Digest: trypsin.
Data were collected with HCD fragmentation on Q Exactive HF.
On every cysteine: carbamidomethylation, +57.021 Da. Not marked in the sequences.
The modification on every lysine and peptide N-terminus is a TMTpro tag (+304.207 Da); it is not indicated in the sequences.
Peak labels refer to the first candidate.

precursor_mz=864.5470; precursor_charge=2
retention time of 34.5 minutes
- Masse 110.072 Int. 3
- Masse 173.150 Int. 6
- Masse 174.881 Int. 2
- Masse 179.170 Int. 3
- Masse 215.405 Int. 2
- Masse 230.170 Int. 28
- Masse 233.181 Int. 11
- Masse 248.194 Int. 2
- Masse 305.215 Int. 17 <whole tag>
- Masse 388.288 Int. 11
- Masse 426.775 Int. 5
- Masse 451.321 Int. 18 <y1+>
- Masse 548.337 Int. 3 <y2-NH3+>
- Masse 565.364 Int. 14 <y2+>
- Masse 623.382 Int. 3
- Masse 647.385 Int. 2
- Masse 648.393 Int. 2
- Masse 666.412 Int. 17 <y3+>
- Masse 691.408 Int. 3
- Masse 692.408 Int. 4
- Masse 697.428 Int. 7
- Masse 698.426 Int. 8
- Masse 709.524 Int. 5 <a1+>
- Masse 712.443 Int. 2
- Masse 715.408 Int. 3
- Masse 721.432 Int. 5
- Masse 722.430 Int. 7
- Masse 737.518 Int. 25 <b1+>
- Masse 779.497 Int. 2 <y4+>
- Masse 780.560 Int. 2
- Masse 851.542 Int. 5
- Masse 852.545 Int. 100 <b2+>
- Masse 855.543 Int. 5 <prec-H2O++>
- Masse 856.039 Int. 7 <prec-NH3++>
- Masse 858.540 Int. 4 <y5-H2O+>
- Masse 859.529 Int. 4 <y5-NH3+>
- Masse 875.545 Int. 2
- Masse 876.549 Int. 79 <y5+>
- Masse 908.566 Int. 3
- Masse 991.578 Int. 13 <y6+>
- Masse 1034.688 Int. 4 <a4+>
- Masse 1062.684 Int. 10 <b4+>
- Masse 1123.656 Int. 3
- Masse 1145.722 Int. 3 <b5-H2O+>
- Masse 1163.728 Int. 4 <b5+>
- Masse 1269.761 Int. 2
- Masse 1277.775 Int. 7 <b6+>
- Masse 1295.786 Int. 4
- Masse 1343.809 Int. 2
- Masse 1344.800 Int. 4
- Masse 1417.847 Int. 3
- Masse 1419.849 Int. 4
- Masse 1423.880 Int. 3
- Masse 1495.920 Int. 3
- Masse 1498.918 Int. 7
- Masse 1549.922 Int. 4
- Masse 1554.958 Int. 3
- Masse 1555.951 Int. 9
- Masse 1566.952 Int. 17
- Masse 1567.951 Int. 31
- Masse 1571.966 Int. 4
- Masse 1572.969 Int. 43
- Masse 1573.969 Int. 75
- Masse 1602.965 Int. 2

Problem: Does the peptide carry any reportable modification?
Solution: Modifications to report: none.

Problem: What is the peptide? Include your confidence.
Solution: KDPLTNK (99%)